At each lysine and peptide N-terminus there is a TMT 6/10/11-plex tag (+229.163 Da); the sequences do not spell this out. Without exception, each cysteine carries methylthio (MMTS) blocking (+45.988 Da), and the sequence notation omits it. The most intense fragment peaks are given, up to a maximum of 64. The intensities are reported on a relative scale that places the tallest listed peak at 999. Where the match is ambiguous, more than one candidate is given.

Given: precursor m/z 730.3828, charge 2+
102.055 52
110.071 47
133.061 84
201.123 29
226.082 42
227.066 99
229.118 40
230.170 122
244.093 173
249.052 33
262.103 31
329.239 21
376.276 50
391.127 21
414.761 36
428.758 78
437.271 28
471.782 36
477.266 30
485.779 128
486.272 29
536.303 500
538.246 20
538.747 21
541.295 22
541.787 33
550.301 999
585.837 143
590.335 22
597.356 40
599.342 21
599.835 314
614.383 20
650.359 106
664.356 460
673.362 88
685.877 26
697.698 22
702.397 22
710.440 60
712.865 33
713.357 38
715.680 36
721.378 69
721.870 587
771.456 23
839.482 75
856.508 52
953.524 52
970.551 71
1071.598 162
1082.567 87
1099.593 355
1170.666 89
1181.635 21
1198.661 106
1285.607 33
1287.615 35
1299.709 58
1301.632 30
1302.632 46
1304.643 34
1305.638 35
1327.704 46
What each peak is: y1 = 133.061; y2 = 262.103; b1 = 329.239; b3 = 614.383; b5 = 856.508; b5 2+ = 428.758; b6 = 970.551; b6 2+ = 485.779; b7 = 1099.593; b7 2+ = 550.301; b8 = 1198.661; b8 2+ = 599.835; b9 = 1327.704; b9 2+ = 664.356; y2-H2O = 244.093; b3-NH3 = 597.356; b4-NH3 = 710.440; b5-NH3 = 839.482; b6-NH3 = 953.524; b6-NH3 2+ = 477.266; b7-NH3 = 1082.567; b7-H2O 2+ = 541.295; b7-NH3 2+ = 541.787; b8-NH3 = 1181.635; a7 = 1071.598; a8 = 1170.666; a9 = 1299.709; p-H2O 2+ = 721.378; p-NH3 2+ = 721.870; EV-CO internal = 201.123; EV internal = 229.118; imm E = 102.055; cleaved tag = 230.170
Candidate: VRELENEVEN (secure)
Chemical formula: C58[13C]4H103N16[15N]O23
Calculated monoisotopic mass: 1458.7517 Da
Intensity explained: 72%
Bond coverage: 7 of 9
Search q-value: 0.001
Protein match: Myosin-4 (Myh4, Q5SX39)
Protein positions: 1823-1832
Neutral mass: 1458.751 Da
Specificity: one end was not made by the enzyme
Order not shown by the fragments: R2-E3, L4-E5

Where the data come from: The sample comes from Mus musculus. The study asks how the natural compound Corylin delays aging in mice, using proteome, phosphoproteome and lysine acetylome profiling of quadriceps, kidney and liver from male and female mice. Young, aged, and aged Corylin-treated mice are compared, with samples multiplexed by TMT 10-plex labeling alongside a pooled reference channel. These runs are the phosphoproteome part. Experimental condition: strain: C57BL/6J; material: quadriceps muscle; extract: TiO2 phosphopeptide enrichment (acetyl-lysine flow-through); sex: female; mixed groups: young, aged, aged + Corylin, pooled reference. Peptides were generated by digestion with trypsin. What were the spectra measured on? Orbitrap Fusion Lumos.